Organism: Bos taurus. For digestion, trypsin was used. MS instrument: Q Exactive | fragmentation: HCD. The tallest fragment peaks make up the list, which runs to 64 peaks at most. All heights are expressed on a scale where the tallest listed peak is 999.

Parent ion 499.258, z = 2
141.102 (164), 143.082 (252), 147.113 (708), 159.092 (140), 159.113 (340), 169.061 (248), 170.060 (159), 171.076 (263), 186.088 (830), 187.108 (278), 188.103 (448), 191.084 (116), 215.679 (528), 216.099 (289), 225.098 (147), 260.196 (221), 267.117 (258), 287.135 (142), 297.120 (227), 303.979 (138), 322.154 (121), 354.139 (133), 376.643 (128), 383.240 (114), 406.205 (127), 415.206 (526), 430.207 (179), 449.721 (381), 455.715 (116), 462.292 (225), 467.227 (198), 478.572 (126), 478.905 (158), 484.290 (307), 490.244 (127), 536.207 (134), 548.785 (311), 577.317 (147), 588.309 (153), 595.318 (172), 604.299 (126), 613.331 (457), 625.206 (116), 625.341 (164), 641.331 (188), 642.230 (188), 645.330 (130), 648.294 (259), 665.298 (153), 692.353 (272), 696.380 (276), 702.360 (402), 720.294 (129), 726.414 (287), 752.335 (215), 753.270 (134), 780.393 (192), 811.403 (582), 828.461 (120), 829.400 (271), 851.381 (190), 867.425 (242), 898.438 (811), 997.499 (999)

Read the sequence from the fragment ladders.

Since the precursor at m/z 499.258 has charge 2+, its neutral mass is 996.501 Da.

y ions, from the C-terminus, starting at water plus a proton (19.018):
y1 147.113: +128.095 = K
y3 383.240: +236.127 = a gap that may be H + V (this step gives no order)
y5 625.341: +242.101 = a gap that may be N + Q (this step gives no order)
y6 696.380: +71.039 = A
y7 811.403: +115.023 = D
y8 898.438: +87.035 = S
Gap between the last y ion and the whole peptide (MH+): 99.07 = V

b series, read from the N-terminus, starting from a proton (1.007):
b2 187.108: +186.101 = a gap that may be S + V (this step gives no order)
b? 752.335: +565.227 = an unresolved gap
Remaining mass between the last b ion and MH+ - H2O: 227.16 = a gap that may be K + V (this step gives no order)

From b 752.335, y 383.240 and the neutral mass: 137.06 = H
From b 752.335, y 147.113 and the neutral mass: 99.07 = V

Reading, N- to C-terminus: VSDA<242.101>HVK (unresolved stretches are given as masses).

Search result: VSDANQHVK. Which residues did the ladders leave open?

Gap 242.101 -> NQ (242.102)
Total: 996.499 Da calculated, 996.501 Da from the precursor.

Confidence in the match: almost certain
Ion assignments: 147.113 [y1] | 159.113 [a2] | 187.108 [b2] | 383.240 [y3] | 406.205 [y7^2] | 449.721 [y8^2] | 625.341 [y5] | 696.380 [y6] | 752.335 [b7] | 811.403 [y7] | 898.438 [y8] | 997.499 [parent]